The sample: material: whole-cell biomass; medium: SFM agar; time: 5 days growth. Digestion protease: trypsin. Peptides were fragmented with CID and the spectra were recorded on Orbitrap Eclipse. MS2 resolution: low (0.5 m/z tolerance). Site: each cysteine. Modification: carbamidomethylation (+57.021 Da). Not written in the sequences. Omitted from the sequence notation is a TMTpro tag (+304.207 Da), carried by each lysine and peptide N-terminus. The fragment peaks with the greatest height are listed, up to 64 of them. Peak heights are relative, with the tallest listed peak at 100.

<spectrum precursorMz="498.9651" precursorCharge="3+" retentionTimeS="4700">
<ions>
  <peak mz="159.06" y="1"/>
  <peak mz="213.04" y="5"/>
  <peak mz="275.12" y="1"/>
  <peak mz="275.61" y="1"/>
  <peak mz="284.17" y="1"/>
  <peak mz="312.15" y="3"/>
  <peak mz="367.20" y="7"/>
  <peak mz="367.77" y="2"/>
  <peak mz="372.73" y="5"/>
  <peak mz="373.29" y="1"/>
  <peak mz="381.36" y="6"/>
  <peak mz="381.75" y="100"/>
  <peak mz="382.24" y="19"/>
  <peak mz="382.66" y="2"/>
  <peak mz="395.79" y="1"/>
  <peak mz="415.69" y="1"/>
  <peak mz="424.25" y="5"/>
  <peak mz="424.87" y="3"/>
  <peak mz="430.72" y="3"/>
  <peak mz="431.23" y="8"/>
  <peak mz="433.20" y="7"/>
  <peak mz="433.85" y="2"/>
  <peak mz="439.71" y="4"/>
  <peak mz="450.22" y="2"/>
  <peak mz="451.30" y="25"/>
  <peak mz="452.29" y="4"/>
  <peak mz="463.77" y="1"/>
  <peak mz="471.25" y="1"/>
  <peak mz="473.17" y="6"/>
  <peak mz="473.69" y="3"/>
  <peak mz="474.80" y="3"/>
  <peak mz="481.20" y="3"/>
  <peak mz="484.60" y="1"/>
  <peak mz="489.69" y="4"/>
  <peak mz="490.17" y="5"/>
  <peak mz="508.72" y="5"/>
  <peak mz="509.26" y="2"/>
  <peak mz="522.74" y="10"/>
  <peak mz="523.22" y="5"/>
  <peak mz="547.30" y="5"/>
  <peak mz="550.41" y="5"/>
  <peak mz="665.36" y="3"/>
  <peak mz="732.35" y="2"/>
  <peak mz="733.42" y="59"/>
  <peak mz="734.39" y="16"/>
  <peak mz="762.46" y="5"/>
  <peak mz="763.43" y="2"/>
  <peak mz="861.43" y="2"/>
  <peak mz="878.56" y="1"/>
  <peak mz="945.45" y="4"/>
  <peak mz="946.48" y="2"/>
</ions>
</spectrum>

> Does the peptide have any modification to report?
No, none.

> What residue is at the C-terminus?
Lysine, i.e. K.

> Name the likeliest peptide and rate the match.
{"ELWPDVK": "near certain, 99%"}

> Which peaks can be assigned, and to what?
381.75 y4²⁺; 733.42 b3; 451.30 y1; 734.39 b3 M+1; 522.74 b6²⁺; 433.20 y1-H2O; 473.17 b5²⁺; 550.41 y2; 547.30 b2; 372.73 y4-H2O²⁺; 762.46 y4; 452.29 y1 M+1; 945.45 b5; 665.36 y3; 946.48 b5 M+1; 763.43 y4 M+1

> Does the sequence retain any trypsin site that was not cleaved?
Zero.

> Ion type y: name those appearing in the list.
y1, y2, y3 and y4.

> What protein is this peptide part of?
Glycosyltransferase (KY5_1597, A0A291Q548), residues 80 to 86; it is shared, with other genes numbering 1.